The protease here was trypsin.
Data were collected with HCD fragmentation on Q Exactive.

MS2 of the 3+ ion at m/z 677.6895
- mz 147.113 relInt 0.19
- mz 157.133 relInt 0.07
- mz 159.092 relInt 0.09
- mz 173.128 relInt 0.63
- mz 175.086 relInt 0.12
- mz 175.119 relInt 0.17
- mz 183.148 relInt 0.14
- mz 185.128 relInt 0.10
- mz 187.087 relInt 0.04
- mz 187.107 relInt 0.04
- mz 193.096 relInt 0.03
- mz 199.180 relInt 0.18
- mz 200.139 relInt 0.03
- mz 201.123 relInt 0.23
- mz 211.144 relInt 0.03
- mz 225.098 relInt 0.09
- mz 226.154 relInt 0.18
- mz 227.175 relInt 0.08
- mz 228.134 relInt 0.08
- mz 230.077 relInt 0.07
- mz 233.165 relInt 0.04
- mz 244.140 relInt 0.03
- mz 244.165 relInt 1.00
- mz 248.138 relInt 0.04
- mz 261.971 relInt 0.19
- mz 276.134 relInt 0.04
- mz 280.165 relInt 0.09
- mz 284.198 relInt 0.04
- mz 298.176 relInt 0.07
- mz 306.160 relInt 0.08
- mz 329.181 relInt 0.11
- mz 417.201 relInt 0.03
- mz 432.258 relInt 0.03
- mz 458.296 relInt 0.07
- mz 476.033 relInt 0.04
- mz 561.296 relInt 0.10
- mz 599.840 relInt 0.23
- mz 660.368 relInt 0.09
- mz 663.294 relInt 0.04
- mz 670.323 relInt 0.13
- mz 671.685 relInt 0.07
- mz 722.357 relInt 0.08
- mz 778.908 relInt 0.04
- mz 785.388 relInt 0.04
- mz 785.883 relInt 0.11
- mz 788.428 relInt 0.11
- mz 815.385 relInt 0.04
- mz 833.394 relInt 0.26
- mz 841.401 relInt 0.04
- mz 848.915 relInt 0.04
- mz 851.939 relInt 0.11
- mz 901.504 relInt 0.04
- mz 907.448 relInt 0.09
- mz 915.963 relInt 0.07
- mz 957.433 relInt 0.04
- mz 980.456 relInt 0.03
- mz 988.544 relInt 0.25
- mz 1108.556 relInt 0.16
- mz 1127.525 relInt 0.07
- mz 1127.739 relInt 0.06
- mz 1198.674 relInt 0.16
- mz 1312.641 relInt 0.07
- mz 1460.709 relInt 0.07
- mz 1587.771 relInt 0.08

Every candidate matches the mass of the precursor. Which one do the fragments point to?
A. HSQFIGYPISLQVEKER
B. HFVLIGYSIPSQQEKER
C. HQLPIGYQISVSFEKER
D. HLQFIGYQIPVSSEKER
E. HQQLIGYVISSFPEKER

Answer: A
How many b and y ions match? 13 for A, 3 for B, 3 for C, 3 for D and 3 for E.

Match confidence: strong, 90%
Assignments:
| m/z | ion |
|---|---|
| 175.119 | y1 |
| 225.098 | b2 |
| 280.165 | int(PIS-H2O) |
| 298.176 | int(PIS) |
| 329.181 | int(SLQ) |
| 417.201 | b7 2+ |
| 432.258 | y3 |
| 561.296 | y4 |
| 599.840 | y10 2+ |
| 660.368 | y5 |
| 670.323 | b6 |
| 671.685 | parent-H2O 3+ |
| 788.428 | y6 |
| 815.385 | b7-H2O |
| 833.394 | b7 |
| 901.504 | y7 |
| 988.544 | y8 |
| 1198.674 | y10 |